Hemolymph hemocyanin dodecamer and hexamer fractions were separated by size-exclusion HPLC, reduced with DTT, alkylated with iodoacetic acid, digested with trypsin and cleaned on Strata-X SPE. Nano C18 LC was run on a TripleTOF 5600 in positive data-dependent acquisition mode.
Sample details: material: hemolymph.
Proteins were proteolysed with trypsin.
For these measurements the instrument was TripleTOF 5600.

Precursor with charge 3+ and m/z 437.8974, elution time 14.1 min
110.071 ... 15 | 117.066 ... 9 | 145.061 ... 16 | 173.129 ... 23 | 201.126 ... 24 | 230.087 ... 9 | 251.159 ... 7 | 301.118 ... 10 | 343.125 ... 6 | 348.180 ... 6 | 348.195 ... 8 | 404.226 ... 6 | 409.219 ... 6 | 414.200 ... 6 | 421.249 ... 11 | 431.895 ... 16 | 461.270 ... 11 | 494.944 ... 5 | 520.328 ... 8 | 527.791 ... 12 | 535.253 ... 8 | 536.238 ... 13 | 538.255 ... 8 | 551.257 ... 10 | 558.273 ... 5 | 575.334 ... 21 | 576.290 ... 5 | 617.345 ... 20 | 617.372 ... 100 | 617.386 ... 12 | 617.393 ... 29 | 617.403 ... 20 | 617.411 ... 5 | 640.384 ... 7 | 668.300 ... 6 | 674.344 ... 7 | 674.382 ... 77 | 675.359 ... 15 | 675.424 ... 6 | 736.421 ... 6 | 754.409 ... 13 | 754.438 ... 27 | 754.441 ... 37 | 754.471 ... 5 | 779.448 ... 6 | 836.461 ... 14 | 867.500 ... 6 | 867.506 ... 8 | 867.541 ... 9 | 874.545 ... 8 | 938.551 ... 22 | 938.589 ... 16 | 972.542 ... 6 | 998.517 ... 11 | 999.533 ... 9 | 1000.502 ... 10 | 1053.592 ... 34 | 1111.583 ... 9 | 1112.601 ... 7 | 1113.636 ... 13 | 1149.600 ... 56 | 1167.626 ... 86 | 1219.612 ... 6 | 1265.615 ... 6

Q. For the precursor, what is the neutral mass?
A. Neutral mass: 1310.670 Da; formula: (m/z − 1.00728) × 3.

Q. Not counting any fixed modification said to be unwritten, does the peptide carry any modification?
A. No modification to report.

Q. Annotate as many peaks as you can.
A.
110.071,imm H
117.066,a2
145.061,b2
404.226,y3-NH3
414.200,internal NDAI
421.249,y3
431.895,parent-H2O 3+
461.270,y8-NH3 2+
520.328,y4
617.372,y5
754.438,y6
867.506,y7
938.551,y8
1053.592,y9
1149.600,y10-H2O
1167.626,y10

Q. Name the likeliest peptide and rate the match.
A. GSNDAIHPVFVR - 0.99

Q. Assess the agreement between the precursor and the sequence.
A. Theoretical m/z 437.8983; mass error -2.1 ppm.

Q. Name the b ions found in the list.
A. b2.

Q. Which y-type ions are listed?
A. y3, y4, y5, y6, y7, y8, y9 and y10.